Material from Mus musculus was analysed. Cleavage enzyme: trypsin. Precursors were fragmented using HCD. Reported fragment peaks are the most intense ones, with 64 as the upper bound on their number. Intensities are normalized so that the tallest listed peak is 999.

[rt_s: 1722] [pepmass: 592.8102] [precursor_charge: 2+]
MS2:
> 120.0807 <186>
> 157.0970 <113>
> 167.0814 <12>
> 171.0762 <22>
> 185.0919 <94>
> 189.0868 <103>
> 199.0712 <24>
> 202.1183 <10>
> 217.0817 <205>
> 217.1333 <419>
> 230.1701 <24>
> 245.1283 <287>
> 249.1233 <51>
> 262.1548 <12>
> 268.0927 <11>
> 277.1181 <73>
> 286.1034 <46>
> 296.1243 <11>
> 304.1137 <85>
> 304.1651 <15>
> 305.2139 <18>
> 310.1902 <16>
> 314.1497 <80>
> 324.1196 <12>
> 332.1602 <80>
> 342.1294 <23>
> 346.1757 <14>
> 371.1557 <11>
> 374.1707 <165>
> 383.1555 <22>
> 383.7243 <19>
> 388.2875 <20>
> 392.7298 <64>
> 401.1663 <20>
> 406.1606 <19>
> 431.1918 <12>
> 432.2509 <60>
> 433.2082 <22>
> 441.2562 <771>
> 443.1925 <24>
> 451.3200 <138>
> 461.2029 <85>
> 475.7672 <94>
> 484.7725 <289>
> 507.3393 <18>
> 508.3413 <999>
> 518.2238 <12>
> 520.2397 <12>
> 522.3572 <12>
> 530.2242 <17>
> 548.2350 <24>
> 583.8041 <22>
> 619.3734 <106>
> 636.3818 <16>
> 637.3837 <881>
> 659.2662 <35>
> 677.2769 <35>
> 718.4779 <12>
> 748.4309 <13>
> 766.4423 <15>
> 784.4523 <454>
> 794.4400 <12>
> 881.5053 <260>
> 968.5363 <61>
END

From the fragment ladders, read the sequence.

Precursor m/z 592.8102 at 2+ works out to 1183.606 Da neutral mass.

y ions, from the C-terminus, starting at water plus a proton (19.018):
y1 451.3200: +432.3022 = K(+304.21)
y2 508.3413: +57.0213 = G
y3 637.3837: +129.0424 = E
y4 784.4523: +147.0686 = F
y5 881.5053: +97.0530 = P
y6 968.5363: +87.0310 = S
Interval from the last y ion to the full peptide (MH+): 216.08 = maybe D + T, or E + S; order not shown

b series | from N-terminus | start H+ (1.007):
b2 217.0817: +216.0744 = maybe D + T, or E + S; order not shown
b3 304.1137: +87.0320 = S
b4 401.1663: +97.0526 = P
b5 548.2350: +147.0687 = F
b6 677.2769: +129.0419 = E
Last b ion to whole peptide (MH+, less water): 489.33 = maybe G + K(+304.21); order not shown

Sequence with mass gaps: {216.0744}SPFEGK(tmtpro).

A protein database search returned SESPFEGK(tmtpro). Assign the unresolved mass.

SE weighs 216.075, for the gap of 216.0744.
Calculated mass 1183.605 Da; observed 1183.606 Da.

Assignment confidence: confident
Peak annotations: 508.34 = y2, 637.38 = y3, 441.26 = y5++, 784.45 = y4, 217.13 = internal PF-CO, 484.77 = y6++, 245.13 = internal PF, 881.51 = y5, 217.08 = b2, 120.08 = imm. F, 374.17 = internal PFE, 451.32 = y1, 157.10 = internal SP-CO, 619.37 = y3-H2O, 189.09 = a2, 185.09 = internal SP, 475.77 = y6-H2O++, 461.20 = internal ESPF, 304.11 = b3, 314.15 = internal SPF-H2O, 332.16 = internal SPF, 277.12 = internal FE, 392.73 = y4++, 968.54 = y6, 432.25 = y5-H2O++, 249.12 = internal FE-CO, 286.10 = b3-H2O, 677.28 = b6, 659.27 = b6-H2O, 548.24 = b5, 199.07 = b2-H2O, 583.80 = p-H2O++, 383.16 = b4-H2O, 401.17 = b4, 383.72 = y4-H2O++, 305.21 = tag ion, 530.22 = b5-H2O, 766.44 = y4-H2O, 520.24 = a5, 431.19 = internal PFEG, 167.08 = internal SP-H2O